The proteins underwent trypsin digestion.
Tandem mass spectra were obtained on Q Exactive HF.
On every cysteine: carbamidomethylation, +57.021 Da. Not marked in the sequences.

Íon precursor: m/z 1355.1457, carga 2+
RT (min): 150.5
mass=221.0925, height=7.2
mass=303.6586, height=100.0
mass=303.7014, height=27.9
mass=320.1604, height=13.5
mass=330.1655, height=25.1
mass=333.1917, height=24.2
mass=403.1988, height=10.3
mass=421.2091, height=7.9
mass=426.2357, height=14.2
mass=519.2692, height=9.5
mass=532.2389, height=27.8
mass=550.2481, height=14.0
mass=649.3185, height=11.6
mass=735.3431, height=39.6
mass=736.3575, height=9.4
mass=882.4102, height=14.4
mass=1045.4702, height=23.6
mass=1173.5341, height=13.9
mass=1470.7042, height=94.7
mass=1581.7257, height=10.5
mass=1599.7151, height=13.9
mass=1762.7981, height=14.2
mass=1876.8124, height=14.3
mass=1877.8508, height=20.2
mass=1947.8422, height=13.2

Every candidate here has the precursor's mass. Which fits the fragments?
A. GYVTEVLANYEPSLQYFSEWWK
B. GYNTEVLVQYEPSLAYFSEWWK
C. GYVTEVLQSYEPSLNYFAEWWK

Best fit: A
Matching b and y ions: 13 for A, 6 for B and 7 for C.

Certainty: 0.99
Peak assignments:
* 333.19 = y2
* 519.27 = y3
* 735.34 = y5
* 882.41 = y6
* 1045.47 = y7
* 1173.53 = y8
* 1470.70 = y11
* 1762.80 = y13
* 221.09 = b2
* 320.16 = b3
* 421.21 = b4
* 550.25 = b5
* 649.32 = b6
* 1581.73 = y12-H2O
* 403.20 = b4-H2O
* 532.24 = b5-H2O
* 330.17 = VTE internal
* 426.24 = PSLQ internal